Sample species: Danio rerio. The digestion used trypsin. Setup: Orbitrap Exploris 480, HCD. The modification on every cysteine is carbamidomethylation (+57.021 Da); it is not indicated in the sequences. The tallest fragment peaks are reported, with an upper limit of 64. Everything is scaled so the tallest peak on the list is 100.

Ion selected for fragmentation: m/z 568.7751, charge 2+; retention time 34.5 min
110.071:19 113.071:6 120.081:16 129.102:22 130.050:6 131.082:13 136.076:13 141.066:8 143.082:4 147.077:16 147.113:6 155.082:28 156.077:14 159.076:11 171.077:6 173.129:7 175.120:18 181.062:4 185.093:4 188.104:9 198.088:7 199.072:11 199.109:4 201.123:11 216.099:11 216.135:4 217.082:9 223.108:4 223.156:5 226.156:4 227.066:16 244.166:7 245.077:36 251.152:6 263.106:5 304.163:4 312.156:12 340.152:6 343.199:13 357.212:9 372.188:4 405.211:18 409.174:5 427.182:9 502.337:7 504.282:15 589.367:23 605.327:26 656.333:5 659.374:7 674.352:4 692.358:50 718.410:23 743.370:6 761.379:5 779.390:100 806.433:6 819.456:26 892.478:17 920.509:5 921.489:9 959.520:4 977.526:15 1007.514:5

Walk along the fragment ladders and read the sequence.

At charge 2+, a precursor m/z of 568.7751 gives a neutral mass of 1135.536 Da.

For the y series, read from the C-terminus and start from water plus a proton (19.018):
y1 175.120: +156.102 = R
y2 304.163: +129.043 = E
y3 405.211: +101.048 = T
y4 504.282: +99.071 = V
y5 605.327: +101.045 = T
y6 692.358: +87.031 = S
y7 779.390: +87.032 = S
y8 892.478: +113.088 = L/I
y9 1007.514: +115.036 = D
Remaining mass between the last y ion and MH+: 129.03 = E

Calculated mass 1135.536 Da; matched peptide EDISSTVTER. The steps do not tell L from I, so the letters chosen there are not shown by the ladders.

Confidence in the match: confident, 99%
Peak annotations: 173.129 int. IS-CO, 175.120 y1, 201.123 int. IS, 217.082 a2, 227.066 b2-H2O, 245.077 b2, 304.163 y2, 340.152 b3-H2O, 405.211 y3, 427.182 b4-H2O, 504.282 y4, 605.327 y5, 674.352 y6-H2O, 692.358 y6, 761.379 y7-H2O, 779.390 y7, 892.478 y8, 1007.514 y9